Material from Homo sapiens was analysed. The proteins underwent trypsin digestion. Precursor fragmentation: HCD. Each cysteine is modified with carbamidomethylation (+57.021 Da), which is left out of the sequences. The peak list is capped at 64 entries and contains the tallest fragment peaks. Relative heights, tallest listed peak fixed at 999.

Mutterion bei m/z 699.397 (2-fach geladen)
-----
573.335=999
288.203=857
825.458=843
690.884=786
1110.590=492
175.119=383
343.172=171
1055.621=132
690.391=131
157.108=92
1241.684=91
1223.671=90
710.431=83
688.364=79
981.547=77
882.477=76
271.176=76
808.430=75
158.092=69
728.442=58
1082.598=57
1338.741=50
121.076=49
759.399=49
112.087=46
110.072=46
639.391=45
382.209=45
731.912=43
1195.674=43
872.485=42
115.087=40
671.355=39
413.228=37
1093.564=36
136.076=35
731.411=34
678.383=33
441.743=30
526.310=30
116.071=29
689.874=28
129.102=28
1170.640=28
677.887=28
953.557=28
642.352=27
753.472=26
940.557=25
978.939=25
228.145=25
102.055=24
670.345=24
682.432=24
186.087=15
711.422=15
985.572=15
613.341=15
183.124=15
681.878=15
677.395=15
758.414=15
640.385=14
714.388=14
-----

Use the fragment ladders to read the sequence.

The neutral mass of the precursor (m/z 699.397, 2+) is 1396.779 Da.

y series, C-terminal residue first, counted from water plus a proton (19.018):
y1 175.119: +156.101 = R
y2 288.203: +113.084 = L/I
y 573.335: +285.132 = a gap that fits E + R, or V + W (order open)
y 688.364: +115.029 = a mass that would fit D
y 759.399: +71.035 = A
y 872.485: +113.086 = L/I
y 985.572: +113.087 = L/I
y 1170.640: +185.068 = a gap that fits A + N, or G + Q (order open)
y 1241.684: +71.044 = A
MH+ exceeds the last y ion by 156.10, corresponding to R

The b series goes from the N-terminus, and its starting value is a proton (1.007):
b2 228.145: +227.138 = a gap that fits A + R, or L/I + N, or Q + V (order open)
b4 413.228: +185.083 = a gap that fits A + N, or G + Q (order open)
b5 526.310: +113.082 = L/I
b6 639.391: +113.081 = L/I
b7 710.431: +71.040 = A
b8 825.458: +115.027 = a mass that would fit D
b9 882.477: +57.019 = G
b10 981.547: +99.070 = V
b11 1110.590: +129.043 = E
b12 1223.671: +113.081 = L/I
Last b -> MH+ - H2O (whole peptide): 156.11 = R

Sequence with mass gaps: RA[185.083]LLA[115.027]GVELR. Leu and Ile weigh the same, so both are written L.

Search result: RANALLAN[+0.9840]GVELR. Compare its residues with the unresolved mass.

185.083: NA, 185.080 by calculation
115.027: N[+0.9840], 115.027 by calculation
The peptide's calculated mass is 1396.779 Da.

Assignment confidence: near certain
Peak identities: 102.055: imm E, 112.087: imm R-NH3, 157.108: y1-H2O, 158.092: y1-NH3, 175.119: y1, 186.087: internal AN, 228.145: b2, 271.176: y2-NH3, 288.203: y2, 413.228: b4, 441.743: b9^2, 526.310: b5, 573.335: y5, 639.391: b6, 670.345: y6-H2O, 682.432: a7, 688.364: y6, 690.391: precursor-H2O^2, 690.884: precursor-NH3^2, 710.431: b7, 759.399: y7, 808.430: b8-NH3, 825.458: b8, 872.485: y8, 882.477: b9, 953.557: a10, 981.547: b10, 985.572: y9, 1082.598: a11, 1093.564: b11-NH3, 1110.590: b11, 1170.640: y11, 1195.674: a12, 1223.671: b12, 1241.684: y12